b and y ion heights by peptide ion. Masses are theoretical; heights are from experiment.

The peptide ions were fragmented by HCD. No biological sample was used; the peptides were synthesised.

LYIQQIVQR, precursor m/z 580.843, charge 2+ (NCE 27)
(175.119,13) <y1> / (277.155,99) <b2> / (303.178,18) <y2> /
(386.227,10) <y6++> / (390.239,13) <b3> / (402.246,29) <y3> /
(442.769,31) <y7++> / (515.330,29) <y4> / (518.297,5) <b4> /
(524.301,11) <y8++> / (643.389,69) <y5> / (646.356,8) <b5> /
(759.440,5) <b6> / (771.447,100) <y6> / (858.508,3) <b7> /
(884.531,95) <y7> / (986.567,1) <b8> / (1047.595,12) <y8>

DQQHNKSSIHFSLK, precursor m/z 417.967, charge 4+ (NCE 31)
(147.113,100) <y1> / (244.093,25) <b2> / (247.652,8) <y4++> /
(260.197,48) <y2> / (316.182,47) <y5++> / (347.229,45) <y3> /
(372.724,9) <y6++> / (387.552,7) <y10+++> / (392.523,7) <b10+++> /
(416.240,15) <y7++> / (419.694,3) <b7++> / (433.239,26) <y11+++> /
(459.756,46) <y8++> / (463.210,7) <b8++> / (475.925,4) <y12+++> /
(494.297,80) <y4> / (508.251,12) <b13+++> / (509.210,9) <b4> /
(523.803,5) <y9++> / (580.825,5) <y10++> / (588.281,23) <b10++> /
(631.356,42) <y5> / (649.354,11) <y11++> / (705.331,5) <b12++> /
(744.440,5) <y6> / (777.413,3) <y13++> / (831.472,9) <y7> /
(918.504,9) <y8>

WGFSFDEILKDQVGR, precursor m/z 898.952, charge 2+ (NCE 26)
(459.267,83) <y4> / (574.294,46) <y5> / (660.351,43) <y11++> /
(703.867,86) <y12++> / (777.402,100) <y13++> / (805.912,73) <y14++> /
(815.473,68) <y7> / (928.557,55) <y8> / (1057.600,86) <y9> /
(1172.627,56) <y10> / (1319.695,43) <y11> / (1338.636,38) <b11>